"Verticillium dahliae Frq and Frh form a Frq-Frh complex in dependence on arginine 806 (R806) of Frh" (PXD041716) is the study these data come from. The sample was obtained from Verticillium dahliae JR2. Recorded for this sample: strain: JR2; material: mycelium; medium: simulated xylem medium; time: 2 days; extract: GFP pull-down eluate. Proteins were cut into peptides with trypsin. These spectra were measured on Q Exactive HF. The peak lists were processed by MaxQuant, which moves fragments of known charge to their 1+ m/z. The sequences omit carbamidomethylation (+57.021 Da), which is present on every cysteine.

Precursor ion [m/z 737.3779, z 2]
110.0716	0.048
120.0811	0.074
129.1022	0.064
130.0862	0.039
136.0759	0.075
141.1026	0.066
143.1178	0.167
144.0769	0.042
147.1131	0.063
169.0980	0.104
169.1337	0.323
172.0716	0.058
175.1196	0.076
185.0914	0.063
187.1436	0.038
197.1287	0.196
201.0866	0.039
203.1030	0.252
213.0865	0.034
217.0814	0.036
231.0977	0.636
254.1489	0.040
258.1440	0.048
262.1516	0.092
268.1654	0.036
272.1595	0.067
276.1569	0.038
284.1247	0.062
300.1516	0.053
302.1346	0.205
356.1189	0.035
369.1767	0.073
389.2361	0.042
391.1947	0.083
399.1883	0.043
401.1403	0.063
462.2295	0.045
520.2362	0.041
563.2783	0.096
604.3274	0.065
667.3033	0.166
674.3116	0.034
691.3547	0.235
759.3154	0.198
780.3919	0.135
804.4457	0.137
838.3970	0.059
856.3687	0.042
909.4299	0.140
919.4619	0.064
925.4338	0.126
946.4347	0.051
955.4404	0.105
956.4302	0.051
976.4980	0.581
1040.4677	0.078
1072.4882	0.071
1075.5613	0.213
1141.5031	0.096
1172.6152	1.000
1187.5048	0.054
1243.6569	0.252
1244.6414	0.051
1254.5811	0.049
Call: TEAPVGDLSSQLEK, almost certain
Theoretical neutral mass: 1472.7359 Da; Precursor mass error: +3.7 ppm; Residues the ladder does not order: T1-E2, S10-Q11
Ions assigned:
* 129.1022 = y1-H2O
* 130.0862 = y1-NH3
* 141.1026 = int AP-CO
* 147.1131 = y1
* 169.0980 = int AP
* 169.1337 = int PV-CO
* 197.1287 = int PV
* 201.0866 = int EA
* 203.1030 = a2
* 213.0865 = b2-H2O
* 231.0977 = b2
* 254.1489 = int PVG
* 258.1440 = y2-H2O
* 268.1654 = int APV
* 276.1569 = y2
* 284.1247 = b3-H2O
* 302.1346 = b3
* 369.1767 = int PVGD
* 389.2361 = y3
* 399.1883 = b4
* 604.3274 = y5
* 691.3547 = y6
* 804.4457 = y7
* 919.4619 = y8
* 976.4980 = y9
* 1075.5613 = y10
* 1172.6152 = y11
* 1243.6569 = y12